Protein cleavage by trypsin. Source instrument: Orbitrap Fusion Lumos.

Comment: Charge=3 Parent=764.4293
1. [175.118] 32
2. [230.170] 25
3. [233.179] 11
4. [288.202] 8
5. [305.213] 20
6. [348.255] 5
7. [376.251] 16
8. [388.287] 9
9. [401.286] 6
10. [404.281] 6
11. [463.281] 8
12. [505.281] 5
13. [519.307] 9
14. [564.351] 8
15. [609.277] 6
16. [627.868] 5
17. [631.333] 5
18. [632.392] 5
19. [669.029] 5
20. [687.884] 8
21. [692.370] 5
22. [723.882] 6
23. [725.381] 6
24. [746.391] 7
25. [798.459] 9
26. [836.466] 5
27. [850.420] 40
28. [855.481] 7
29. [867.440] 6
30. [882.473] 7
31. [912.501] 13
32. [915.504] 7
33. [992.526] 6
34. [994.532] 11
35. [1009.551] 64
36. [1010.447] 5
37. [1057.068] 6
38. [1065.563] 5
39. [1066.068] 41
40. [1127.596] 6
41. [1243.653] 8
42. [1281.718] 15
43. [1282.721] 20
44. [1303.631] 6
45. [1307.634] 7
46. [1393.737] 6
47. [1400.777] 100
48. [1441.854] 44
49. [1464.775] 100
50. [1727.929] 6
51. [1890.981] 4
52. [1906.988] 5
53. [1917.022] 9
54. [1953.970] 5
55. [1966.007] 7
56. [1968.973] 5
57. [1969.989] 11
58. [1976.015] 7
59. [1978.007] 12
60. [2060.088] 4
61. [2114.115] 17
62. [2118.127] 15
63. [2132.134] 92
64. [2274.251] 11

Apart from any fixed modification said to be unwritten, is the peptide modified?
Affirmative: a TMTpro tag on the N-terminus and a TMTpro tag on K7.

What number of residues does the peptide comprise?
Its length is 16 residues.

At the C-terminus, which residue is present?
Arginine, symbol R.

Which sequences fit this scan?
{"[TMTpro]-ASGTNDK[TMTpro]PGGPHYILR": "99%"}

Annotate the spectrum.
175.118 is y(1)+, 288.202 is y(2)+, 401.286 is y(3)+, 564.351 is y(4)+, 798.459 is y(6)+, 855.481 is y(7)+, 912.501 is y(8)+, 1009.551 is y(9)+, 505.281 is y(9)++, 1441.854 is y(10)+, 376.251 is b(1)+, 463.281 is b(2)+, 850.420 is b(6)+, 1282.721 is b(7)+, 1727.929 is b(12)+, 1890.981 is b(13)+, 992.526 is y(9)-NH3+, 348.255 is a(1)+, 609.277 is int PGGPHY, 305.213 is tag ion

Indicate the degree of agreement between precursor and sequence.
Calc. m/z 764.4299, error -0.8 ppm.

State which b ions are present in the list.
b1, b2, b6, b7, b12 and b13.